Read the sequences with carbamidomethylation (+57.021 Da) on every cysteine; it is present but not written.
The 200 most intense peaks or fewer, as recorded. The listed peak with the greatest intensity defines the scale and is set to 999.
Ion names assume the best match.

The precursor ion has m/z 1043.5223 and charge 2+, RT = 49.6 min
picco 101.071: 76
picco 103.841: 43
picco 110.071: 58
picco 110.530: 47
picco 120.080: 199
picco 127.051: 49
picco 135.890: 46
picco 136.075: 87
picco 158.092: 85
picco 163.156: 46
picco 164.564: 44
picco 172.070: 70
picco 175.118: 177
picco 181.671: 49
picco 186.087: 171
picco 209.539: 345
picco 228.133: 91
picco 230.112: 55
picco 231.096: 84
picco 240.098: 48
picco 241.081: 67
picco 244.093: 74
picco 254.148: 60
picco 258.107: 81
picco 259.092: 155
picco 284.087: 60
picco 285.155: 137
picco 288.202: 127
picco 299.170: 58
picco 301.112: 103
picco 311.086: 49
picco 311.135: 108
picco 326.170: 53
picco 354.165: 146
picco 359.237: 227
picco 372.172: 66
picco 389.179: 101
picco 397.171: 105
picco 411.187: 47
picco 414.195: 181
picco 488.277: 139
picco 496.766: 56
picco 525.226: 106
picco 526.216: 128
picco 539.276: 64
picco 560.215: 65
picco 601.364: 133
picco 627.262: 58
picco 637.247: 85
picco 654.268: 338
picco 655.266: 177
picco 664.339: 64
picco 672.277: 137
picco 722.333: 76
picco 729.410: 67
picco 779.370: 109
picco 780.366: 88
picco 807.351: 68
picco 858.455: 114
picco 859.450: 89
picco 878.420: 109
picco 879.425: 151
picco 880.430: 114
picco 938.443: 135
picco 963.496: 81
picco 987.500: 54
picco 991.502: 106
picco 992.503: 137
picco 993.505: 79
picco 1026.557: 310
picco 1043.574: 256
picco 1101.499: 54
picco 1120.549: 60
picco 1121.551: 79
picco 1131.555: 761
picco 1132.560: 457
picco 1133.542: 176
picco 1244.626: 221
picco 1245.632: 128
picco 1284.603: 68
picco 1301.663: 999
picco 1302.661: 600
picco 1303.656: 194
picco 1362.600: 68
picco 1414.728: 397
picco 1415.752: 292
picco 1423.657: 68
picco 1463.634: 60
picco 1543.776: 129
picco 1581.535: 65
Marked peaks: 175.118 y1 +R, 288.202 y2 +L, 359.237 y3 +A, 488.277 y4 +E, 601.364 y5 +L, 729.410 y6 +Q, 858.455 y7 +E, 987.500 y8 +E, 1131.555 y10 +SG, 1244.626 y11 +L, 1301.663 y12 +G, 1414.728 y13 +L, 1543.776 y14 +E, 259.092 b2 +EE, 372.172 b3 +L, 672.277 b6 +GNE, 158.092 y1-NH3, 241.081 b2-H2O, 354.165 b3-H2O, 411.187 b4-H2O, 525.226 b5-H2O, 526.216 b5-NH3, 654.268 b6-H2O, 938.443 b9-NH3, 231.096 a2, 172.070 internal-GN, 230.112 internal-EQ-CO, 240.098 internal-EQ-H2O, 244.093 internal-NE, 258.107 internal-EQ, 285.155 internal-LGN, 301.112 internal-GNE, 414.195 internal-ELGN, 101.071 imm(Q), 655.266 b6-H2O iso1, 1132.560 y10 iso1, 1245.632 y11 iso1, 1302.661 y12 iso1, 1303.656 y12 iso2
Leading candidate: EELGNELGLSGEEQLEALR
How sure: secure, 99%
PTMs: none
Formula: C87H144N24O35
Calculated monoisotopic mass: 2085.0226 Da
Error: +3.6 ppm
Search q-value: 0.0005

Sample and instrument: enzyme=trypsin. Instrument = Q Exactive HF-X.